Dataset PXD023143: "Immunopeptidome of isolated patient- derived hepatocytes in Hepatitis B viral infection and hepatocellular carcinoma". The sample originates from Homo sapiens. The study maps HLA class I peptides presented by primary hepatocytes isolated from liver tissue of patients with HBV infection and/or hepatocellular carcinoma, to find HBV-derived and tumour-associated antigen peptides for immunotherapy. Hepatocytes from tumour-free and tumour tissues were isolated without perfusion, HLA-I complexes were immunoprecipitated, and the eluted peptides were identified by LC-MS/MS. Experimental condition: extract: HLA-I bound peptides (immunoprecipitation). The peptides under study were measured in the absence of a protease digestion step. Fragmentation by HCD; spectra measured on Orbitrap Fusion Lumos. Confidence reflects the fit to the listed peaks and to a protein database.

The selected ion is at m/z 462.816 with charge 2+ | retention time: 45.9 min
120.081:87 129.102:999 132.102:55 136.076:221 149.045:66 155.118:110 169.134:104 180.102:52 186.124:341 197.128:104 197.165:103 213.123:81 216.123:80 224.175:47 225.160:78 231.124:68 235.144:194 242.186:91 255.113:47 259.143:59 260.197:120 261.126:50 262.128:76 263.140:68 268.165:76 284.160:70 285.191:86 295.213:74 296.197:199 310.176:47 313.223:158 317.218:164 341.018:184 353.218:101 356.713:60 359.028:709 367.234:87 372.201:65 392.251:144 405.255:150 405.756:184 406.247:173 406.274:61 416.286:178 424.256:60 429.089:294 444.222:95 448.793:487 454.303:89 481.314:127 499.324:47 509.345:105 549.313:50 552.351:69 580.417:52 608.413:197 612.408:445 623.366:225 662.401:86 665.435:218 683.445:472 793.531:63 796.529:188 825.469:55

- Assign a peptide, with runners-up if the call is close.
  KLAPVVGKI
Conf.: near certain

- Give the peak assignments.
  132.102: y1 | 260.197: y2 | 317.218: y3 | 416.286: y4 | 612.408: y6 | 683.445: y7 | 796.529: y8 | 242.186: b2 | 313.223: b3 | 509.345: b5 | 608.413: b6 | 665.435: b7 | 793.531: b8 | 224.175: b2-H2O | 225.160: b2-NH3 | 295.213: b3-H2O | 296.197: b3-NH3 | 197.128: b4-NH3++ | 580.417: a6 | 454.303: precursor-NH3++ | 268.165: APV internal | 285.191: VGK internal | 353.218: PVVG internal | 367.234: APVV internal | 481.314: PVVGK internal

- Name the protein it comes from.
  Peroxisomal sarcosine oxidase (PIPOX, Q9P0Z9), residues 352 to 360.